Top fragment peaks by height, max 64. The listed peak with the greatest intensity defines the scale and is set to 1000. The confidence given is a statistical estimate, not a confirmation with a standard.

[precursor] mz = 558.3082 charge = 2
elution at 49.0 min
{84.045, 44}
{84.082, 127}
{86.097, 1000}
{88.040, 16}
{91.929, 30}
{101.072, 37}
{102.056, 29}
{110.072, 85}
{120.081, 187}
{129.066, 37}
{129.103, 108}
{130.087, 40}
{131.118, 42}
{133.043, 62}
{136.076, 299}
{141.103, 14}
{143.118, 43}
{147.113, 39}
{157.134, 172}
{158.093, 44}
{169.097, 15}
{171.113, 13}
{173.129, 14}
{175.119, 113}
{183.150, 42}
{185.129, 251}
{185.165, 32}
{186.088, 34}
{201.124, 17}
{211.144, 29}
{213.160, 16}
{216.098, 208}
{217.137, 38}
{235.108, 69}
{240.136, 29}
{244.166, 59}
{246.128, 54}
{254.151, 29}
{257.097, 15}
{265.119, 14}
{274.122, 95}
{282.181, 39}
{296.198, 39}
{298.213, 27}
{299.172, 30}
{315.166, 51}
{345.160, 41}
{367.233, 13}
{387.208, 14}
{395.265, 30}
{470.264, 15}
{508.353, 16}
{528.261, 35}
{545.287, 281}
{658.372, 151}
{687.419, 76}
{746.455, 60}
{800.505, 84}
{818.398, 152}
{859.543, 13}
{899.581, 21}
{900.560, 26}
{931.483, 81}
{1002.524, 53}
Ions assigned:
- 86.097: immonium L/I
- 545.287: y4
- 185.129: b2
- 157.134: a2
- 818.398: y6
- 658.372: y5
- 175.119: y1
- 274.122: int. LC[Carbamidomethyl]
- 931.483: y7
- 133.043: immonium C(cam)
- 246.128: int. LC[Carbamidomethyl]-CO
- 1002.524: y8
- 158.093: y1-NH3
- 183.150: int. LP-CO
- 345.160: int. ALC[Carbamidomethyl]
- 528.261: y4-NH3
- 211.144: int. LP
- 298.213: b3
- 387.208: int. LC[Carbamidomethyl]L
Assignment: IALC[Carbamidomethyl]LPC[Carbamidomethyl]LR (99%)
Modified residues: carbamidomethylation on C4 and carbamidomethylation on C7
Molecular formula: C48H86N14O12S2
Theoretical neutral mass: 1114.5991 Da
Share of listed intensity explained: 54%
Cleavages seen: 6 of 8
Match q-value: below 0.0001
Source protein: STEAP1 protein (Steap1, Q9CWR7)
Taxon: Mus musculus

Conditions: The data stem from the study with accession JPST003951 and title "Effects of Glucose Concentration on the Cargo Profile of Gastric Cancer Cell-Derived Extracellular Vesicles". Material from Mus musculus was analysed. Sample conditions: strain: GAN-KP gastric cancer cells; material: extracellular vesicles from conditioned medium. Proteolytic enzyme: trypsin. Run on Q Exactive.